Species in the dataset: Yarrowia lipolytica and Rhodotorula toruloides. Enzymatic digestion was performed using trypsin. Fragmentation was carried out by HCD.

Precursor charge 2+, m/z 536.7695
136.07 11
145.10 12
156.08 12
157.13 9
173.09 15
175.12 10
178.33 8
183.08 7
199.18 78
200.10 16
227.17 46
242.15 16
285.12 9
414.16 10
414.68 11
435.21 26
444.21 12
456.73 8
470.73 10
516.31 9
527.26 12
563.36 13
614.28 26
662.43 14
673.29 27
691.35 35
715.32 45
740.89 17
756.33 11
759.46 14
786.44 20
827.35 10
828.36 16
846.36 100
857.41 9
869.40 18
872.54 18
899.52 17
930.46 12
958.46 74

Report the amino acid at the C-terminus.
Histidine (H)

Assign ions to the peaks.
y1+ = 156.08, y2+ = 285.12, y3+ = 414.16, y5+ = 614.28, y6+ = 715.32, y7+ = 846.36, b2+ = 227.17, y7-H2O+ = 828.36, y7-H2O++ = 414.68, a2+ = 199.18

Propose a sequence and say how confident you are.
  LLMTSIEEH | 99%

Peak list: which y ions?
y1, y2, y3, y5, y6 and y7.

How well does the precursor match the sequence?
The error is -2.4 ppm, given a calculated m/z of 536.7708.